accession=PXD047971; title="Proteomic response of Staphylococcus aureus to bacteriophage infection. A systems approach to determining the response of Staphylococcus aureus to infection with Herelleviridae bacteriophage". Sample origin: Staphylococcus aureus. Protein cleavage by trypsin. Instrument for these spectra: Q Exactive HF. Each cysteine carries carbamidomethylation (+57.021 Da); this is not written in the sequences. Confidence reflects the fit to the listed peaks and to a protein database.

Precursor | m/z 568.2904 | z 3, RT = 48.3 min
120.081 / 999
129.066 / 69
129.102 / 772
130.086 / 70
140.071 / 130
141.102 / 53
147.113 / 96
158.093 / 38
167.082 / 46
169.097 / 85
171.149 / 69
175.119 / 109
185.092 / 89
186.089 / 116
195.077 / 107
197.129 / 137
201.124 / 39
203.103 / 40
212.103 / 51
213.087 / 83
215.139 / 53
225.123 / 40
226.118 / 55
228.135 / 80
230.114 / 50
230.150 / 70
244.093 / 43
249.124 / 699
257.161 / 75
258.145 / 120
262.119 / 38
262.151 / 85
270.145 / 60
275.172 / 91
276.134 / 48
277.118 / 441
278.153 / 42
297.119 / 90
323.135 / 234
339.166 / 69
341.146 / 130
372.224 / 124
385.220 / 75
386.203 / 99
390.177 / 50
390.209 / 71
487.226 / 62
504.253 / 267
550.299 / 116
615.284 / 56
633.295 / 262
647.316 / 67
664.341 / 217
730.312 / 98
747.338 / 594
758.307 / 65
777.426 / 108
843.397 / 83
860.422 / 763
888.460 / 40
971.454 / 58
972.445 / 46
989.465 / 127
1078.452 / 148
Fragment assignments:
ion	m/z
y1	147.113
y2	278.153
y9	1078.452
y1-H2O	129.102
y1-NH3	130.086
Likeliest peptide: VKPATKPDASWDEMK
Match confidence: tentative